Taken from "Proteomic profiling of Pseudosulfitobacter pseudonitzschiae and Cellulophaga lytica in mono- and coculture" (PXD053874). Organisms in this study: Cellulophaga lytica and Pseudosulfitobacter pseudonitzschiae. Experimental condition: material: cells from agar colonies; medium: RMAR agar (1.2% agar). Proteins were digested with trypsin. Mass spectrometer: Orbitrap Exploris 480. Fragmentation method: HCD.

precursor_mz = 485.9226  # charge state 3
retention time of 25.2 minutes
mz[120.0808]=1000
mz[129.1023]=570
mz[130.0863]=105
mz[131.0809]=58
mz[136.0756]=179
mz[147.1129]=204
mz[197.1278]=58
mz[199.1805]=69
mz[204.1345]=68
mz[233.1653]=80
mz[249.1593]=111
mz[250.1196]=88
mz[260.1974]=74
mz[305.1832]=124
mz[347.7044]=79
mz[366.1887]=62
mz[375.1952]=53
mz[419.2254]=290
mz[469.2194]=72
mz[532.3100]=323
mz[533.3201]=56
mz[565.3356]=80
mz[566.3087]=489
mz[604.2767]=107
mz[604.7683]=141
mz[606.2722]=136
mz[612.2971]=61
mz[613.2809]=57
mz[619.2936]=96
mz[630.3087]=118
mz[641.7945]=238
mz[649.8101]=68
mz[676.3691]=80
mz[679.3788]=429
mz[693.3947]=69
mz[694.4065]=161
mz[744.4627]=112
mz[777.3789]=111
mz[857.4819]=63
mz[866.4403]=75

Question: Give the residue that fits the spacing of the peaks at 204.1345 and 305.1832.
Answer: The gap amounts to 101.0487; the matching residue is threonine (T) at residue mass 101.0477.

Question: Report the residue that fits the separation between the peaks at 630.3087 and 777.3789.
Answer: Difference 147.0702, in line with phenylalanine (F) (residue mass 147.0684).

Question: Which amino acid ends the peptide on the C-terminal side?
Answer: K (lysine).

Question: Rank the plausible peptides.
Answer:
1) VKEGDTFFINTGK (prob. 99%)

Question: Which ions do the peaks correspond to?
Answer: y1 (147.1129); y2 (204.1345); y3 (305.1832); y4 (419.2254); y5 (532.3100); y6 (679.3788); b6 (630.3087); b7 (777.3789); y1-H2O (129.1023); y1-NH3 (130.0863); b6-H2O (612.2971); b6-NH3 (613.2809); F immonium (120.0808)

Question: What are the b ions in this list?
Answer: b6 and b7.